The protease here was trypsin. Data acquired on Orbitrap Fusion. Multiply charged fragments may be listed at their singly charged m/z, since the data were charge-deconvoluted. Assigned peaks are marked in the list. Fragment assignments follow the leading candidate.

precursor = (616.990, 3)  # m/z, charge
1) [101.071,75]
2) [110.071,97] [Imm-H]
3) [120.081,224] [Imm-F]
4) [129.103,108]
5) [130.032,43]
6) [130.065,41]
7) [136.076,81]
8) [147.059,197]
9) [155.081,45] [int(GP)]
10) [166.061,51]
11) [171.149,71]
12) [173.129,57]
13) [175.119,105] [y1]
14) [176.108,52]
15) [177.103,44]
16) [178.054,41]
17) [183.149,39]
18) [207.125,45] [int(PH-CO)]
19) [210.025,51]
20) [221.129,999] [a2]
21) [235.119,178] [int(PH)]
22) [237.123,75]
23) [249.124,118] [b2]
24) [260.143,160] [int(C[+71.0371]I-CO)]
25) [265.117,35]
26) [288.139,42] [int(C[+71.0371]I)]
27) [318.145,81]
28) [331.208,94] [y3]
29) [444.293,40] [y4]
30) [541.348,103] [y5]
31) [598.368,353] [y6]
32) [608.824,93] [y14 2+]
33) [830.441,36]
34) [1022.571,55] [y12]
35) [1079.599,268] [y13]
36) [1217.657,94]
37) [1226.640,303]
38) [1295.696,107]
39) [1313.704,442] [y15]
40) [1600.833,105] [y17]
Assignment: TFC[+71.0371]IPHGGGGPGVGPIGVR
Certainty: likely, 75%